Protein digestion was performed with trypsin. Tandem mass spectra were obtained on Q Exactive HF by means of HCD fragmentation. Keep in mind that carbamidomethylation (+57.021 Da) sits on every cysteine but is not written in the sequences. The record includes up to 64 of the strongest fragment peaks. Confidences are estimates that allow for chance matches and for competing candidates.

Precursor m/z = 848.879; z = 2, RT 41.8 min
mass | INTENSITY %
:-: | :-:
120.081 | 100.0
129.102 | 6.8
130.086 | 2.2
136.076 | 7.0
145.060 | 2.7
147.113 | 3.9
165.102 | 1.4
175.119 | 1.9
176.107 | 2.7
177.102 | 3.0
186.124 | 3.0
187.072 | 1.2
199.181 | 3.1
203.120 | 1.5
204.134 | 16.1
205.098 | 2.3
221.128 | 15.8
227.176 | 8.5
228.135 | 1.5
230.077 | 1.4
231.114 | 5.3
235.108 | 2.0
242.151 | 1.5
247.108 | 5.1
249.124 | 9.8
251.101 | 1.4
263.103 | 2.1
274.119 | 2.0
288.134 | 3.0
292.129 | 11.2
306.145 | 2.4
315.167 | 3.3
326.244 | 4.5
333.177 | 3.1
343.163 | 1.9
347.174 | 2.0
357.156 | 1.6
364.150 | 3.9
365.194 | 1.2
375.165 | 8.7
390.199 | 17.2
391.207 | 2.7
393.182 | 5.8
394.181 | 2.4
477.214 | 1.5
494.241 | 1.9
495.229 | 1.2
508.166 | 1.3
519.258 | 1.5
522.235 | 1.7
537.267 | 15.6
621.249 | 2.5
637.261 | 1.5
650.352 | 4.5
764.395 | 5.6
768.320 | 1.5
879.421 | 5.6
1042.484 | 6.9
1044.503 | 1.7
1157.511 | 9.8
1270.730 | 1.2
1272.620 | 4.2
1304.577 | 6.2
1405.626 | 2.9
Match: SGFTFDYDNLFGEGK
Reliability: near certain
Elemental formula: C78H105N17O26
Calculated monoisotopic mass: 1695.7417 Da
Cleavages seen: 13 of 14
Order not shown by the fragments: S1-G2
Peak assignments:
m/z 147.113: y1
m/z 204.134: y2
m/z 333.177: y3
m/z 390.199: y4
m/z 537.267: y5
m/z 650.352: y6
m/z 764.395: y7
m/z 879.421: y8
m/z 1042.484: y9
m/z 1157.511: y10
m/z 1304.577: y11
m/z 1405.626: y12
m/z 145.060: b2
m/z 292.129: b3
m/z 129.102: y1-H2O
m/z 130.086: y1-NH3
m/z 186.124: y2-H2O
m/z 315.167: y3-H2O
m/z 519.258: y5-H2O
m/z 274.119: b3-H2O
m/z 375.165: b4-H2O
m/z 522.235: b5-H2O
m/z 637.261: b6-H2O
m/z 177.102: internal GF-CO
m/z 187.072: internal GE
m/z 205.098: internal GF
m/z 221.128: internal FT-CO
m/z 228.135: internal NL
m/z 230.077: internal DN
m/z 231.114: internal FT-H2O
m/z 235.108: internal FD-CO
m/z 249.124: internal FT
m/z 263.103: internal FD
m/z 288.134: internal GFT-H2O
m/z 306.145: internal GFT
m/z 343.163: internal DNL
m/z 364.150: internal TFD
m/z 508.166: internal DYDN
m/z 120.081: imm. F
m/z 136.076: imm. Y